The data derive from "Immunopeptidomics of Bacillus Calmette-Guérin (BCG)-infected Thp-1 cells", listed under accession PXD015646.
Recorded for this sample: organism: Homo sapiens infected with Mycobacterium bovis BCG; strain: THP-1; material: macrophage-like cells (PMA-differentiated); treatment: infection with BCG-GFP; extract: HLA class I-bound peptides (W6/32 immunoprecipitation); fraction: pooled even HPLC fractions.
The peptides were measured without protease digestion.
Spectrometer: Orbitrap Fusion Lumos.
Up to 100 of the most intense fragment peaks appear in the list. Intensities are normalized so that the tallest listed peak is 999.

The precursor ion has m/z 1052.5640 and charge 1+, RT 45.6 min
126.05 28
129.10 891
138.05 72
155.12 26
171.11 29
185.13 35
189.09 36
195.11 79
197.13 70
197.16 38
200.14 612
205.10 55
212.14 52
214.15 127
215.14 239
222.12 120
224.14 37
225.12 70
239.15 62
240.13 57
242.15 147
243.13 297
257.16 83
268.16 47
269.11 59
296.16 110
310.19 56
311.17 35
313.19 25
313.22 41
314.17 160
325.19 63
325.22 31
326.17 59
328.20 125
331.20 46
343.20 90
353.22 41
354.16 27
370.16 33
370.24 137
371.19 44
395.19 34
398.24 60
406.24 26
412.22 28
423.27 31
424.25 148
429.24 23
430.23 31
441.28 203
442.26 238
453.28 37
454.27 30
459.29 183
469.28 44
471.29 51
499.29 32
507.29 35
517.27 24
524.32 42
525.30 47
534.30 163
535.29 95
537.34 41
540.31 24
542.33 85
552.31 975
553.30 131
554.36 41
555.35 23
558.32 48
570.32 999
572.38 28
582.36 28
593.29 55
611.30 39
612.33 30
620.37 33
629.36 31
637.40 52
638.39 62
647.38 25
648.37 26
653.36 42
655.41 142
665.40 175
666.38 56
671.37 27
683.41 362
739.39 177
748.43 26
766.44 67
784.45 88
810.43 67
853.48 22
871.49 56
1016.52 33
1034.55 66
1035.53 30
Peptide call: ELAKQITSY (near certain)
Monoisotopic mass: 1051.5550 Da | Mass error: +1.7 ppm | Intensity explained: 64% | Bond coverage: 7 of 8 | Source protein: T-complex protein 1 subunit theta (CCT8, P50990) | Location: 418-426 | Order not shown by the fragments: E1-L2
Peaks accounted for: 185.13 internal-LA; 189.09 internal-TS; 200.14 internal-AK; 214.15 internal-QI-CO; 215.14 a2; 242.15 internal-QI; 243.13 b2; 257.16 internal-KQ; 269.11 y2; 313.22 internal-LAK; 314.17 b3; 325.19 internal-QIT-H2O; 328.20 internal-AKQ; 343.20 internal-QIT; 370.16 y3; 370.24 internal-KQI; 424.25 b4-H2O; 430.23 internal-QITS; 441.28 internal-LAKQ; 442.26 b4; 471.29 internal-KQIT; 542.33 a5; 552.31 b5-H2O; 553.30 b5-NH3; 570.32 b5; 593.29 y5-H2O; 611.30 y5; 655.41 a6; 665.40 b6-H2O; 666.38 b6-NH3; 683.41 b6; 739.39 y6; 766.44 b7-H2O; 784.45 b7; 810.43 y7; 853.48 b8-H2O; 871.49 b8; 1034.55 parent-H2O; 1035.53 parent-NH3